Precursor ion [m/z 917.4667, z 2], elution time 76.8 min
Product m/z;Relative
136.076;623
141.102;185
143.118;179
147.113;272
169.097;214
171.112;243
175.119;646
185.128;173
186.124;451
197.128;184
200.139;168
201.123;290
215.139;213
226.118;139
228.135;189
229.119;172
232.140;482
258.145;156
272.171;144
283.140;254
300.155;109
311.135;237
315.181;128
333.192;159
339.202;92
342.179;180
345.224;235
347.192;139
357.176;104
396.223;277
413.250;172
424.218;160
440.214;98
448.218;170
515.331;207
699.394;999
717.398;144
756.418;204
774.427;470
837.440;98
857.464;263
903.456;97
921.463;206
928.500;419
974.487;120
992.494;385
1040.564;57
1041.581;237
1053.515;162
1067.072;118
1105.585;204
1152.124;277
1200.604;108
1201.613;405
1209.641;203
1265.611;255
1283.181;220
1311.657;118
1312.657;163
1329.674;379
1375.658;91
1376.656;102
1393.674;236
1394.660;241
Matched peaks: 143.118 = a2; 171.112 = b2; 175.119 = y1; 232.140 = y2; 342.179 = b4; 345.224 = y3; 424.218 = b5-NH3; 515.331 = y5; 717.398 = y6; 774.427 = y7; 857.464 = y8-CH4SO; 921.463 = y8; 928.500 = y9-CH4SO; 992.494 = y9; 1041.581 = y10-CH4SO; 1053.515 = b11-CH4SO; 1105.585 = y10; 1201.613 = y11-CH4SO; 1265.611 = y11; 1329.674 = y12-CH4SO; 1376.656 = y12-NH3; 1393.674 = y12
Match: LGNGVQC[+57.0215]LAM[+15.9949]GW[+15.9949]GLLGR
Estimated confidence: highly likely, 90%
Modifications: carbamidomethylation on C7, oxidation on M10 and oxidation on W12
Calculated monoisotopic mass: 1832.9026 Da
Precursor error: +8.9 ppm
Cleavages seen: 13 of 16
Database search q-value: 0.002
From protein: Neutrophil elastase (ELANE, P08246)

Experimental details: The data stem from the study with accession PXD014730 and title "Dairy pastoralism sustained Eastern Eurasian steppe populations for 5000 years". Taxonomy: Homo sapiens. Sample conditions: material: dental calculus; extract: demineralized, SP3 protein extraction. The proteins were cleaved with trypsin. For these measurements the instrument was Q Exactive.